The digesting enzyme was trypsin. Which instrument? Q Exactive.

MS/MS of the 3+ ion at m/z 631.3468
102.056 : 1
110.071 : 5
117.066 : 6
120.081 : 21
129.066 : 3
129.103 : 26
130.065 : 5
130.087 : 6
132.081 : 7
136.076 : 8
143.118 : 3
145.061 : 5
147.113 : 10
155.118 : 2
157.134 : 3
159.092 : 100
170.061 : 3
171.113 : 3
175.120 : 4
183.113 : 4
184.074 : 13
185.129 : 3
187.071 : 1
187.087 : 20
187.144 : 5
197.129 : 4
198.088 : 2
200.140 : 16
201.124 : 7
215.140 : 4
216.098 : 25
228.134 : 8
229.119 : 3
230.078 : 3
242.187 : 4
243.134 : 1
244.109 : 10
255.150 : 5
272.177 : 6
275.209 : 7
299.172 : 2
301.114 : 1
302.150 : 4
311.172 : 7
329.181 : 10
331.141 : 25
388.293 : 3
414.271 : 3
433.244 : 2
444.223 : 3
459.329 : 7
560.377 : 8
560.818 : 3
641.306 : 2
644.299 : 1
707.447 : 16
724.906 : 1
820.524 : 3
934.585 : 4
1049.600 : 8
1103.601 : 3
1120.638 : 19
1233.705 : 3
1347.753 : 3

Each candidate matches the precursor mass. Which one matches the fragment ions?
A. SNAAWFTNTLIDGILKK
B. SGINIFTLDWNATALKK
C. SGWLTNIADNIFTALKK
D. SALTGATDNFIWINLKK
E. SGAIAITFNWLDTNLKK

SGWLTNIADNIFTALKK, listed as C. Tally of matched b and y ions: 3 for A, 6 for B, 17 for C, 3 for D and 6 for E.

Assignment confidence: 0.99
Identified fragments:
117.066 a2
120.081 immonium F
129.103 y1-H2O
130.087 y1-NH3
145.061 b2
147.113 y1
157.134 internal IA-CO
159.092 immonium W
185.129 internal IA
187.071 internal AD
187.144 internal LT-CO
197.129 internal LT-H2O
198.088 internal TN-H2O
200.140 internal NI-CO
215.140 internal LT
216.098 internal TN
228.134 internal NI
230.078 internal DN
242.187 internal LK
244.109 internal GW
272.177 y5-NH3 2+
275.209 y2
299.172 internal NIA
301.114 internal ADN
311.172 internal LTN-H2O
329.181 internal LTN
331.141 b3
388.293 y3
414.271 internal TALK
433.244 internal IFTA
444.223 b4
459.329 y4
560.377 y5
560.818 y10 2+
641.306 b6-H2O
707.447 y6
724.906 y13 2+
820.524 y7
934.585 y8
1049.600 y9
1103.601 y10-NH3
1120.638 y10
1233.705 y11
1347.753 y12